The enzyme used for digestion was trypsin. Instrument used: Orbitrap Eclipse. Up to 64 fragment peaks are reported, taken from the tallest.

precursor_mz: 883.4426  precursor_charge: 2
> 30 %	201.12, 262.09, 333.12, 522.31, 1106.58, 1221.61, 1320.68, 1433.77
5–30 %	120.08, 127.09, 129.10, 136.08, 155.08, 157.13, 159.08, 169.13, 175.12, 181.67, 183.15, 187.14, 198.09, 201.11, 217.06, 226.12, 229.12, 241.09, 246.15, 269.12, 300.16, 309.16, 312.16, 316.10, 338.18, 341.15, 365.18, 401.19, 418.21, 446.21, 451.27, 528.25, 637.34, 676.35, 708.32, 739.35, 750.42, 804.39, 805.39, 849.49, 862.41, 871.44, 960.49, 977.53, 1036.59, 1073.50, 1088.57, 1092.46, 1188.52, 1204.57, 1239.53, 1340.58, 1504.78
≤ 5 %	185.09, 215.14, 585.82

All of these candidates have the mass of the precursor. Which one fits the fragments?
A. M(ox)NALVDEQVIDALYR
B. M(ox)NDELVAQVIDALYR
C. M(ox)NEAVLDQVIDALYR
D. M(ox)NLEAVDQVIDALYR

A, peptide M(ox)NALVDEQVIDALYR. Match counts for b and y ions: 16 for A, 10 for B, 10 for C and 10 for D.

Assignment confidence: secure, 99%
Peak labels: 136.08 is imm. Y, 175.12 is y1, 198.09 is b2-64, 201.12 is int(ID-28), 229.12 is int(ID), 262.09 is b2, 269.12 is b3-64, 300.16 is int(IDA), 316.10 is b3-17, 333.12 is b3, 338.18 is y2, 418.21 is a4, 446.21 is b4, 451.27 is y3, 522.31 is y4, 528.25 is b5-17, 637.34 is y5, 750.42 is y6, 849.49 is y7, 977.53 is y8, 1088.57 is y9-18, 1106.58 is y9, 1204.57 is y10-17, 1221.61 is y10, 1320.68 is y11, 1433.77 is y12, 1504.78 is y13